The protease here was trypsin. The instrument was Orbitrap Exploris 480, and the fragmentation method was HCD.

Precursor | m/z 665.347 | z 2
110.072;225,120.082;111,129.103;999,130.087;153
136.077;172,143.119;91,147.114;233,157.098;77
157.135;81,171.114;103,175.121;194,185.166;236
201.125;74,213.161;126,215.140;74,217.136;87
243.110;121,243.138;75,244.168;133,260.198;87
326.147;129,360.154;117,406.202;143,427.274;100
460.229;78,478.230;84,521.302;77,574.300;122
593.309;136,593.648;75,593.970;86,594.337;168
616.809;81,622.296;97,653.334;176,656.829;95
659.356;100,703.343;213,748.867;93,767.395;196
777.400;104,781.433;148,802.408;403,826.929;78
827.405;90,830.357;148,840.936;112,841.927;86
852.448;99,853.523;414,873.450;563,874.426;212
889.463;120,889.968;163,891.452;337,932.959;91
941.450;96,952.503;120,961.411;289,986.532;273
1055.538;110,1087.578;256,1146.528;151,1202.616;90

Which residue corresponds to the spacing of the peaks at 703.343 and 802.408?
Observed difference: 99.065. Matching residue: valine (V). Residue mass: 99.068.

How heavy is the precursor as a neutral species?
The expression (m/z − 1.00728) × 2 evaluates to 1328.679 Da.

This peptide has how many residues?
13 residues long.

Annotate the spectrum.
175.12  y1
574.30  y5
703.34  y6
802.41  y7
873.45  y8
986.53  y9
1087.58  y10
243.11  b3
326.15  b4-H2O
656.83  precursor-NH3^2

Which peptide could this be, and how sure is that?
NGATLAVEDVNAR
How sure: confident, 99%